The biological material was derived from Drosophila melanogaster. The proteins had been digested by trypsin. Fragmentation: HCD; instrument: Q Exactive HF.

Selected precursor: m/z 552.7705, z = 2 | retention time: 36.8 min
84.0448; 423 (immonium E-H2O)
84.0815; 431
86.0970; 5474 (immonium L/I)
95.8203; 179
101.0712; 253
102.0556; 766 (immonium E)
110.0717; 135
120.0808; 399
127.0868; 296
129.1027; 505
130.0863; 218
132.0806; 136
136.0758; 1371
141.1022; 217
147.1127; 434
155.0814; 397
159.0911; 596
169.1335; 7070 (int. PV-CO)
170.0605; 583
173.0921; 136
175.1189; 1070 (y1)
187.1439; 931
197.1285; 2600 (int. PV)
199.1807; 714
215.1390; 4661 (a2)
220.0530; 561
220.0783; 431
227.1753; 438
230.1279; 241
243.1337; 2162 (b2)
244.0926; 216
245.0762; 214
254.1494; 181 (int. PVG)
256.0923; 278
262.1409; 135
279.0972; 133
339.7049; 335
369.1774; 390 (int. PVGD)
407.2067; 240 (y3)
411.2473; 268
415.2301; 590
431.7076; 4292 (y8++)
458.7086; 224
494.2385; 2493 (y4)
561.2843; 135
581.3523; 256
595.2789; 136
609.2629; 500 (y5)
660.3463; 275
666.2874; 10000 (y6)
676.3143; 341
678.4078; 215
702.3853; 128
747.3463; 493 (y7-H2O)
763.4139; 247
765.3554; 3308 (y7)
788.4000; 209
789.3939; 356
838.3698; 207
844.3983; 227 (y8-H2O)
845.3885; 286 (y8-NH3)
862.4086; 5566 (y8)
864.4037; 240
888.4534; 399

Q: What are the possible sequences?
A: LEPVGDSTMR, probability 99%

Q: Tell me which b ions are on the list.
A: b2.

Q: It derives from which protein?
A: Titin (sls, Q9I7U4), residues 914 to 923.

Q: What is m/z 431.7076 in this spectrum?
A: The peak at m/z 431.7076 is assigned to y8++, which represents the last 8 residues (PVGDSTMR), charge 2+.

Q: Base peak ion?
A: The peak at m/z 666.2874 is assigned to y6, which represents the last 6 residues (GDSTMR), charge 1+.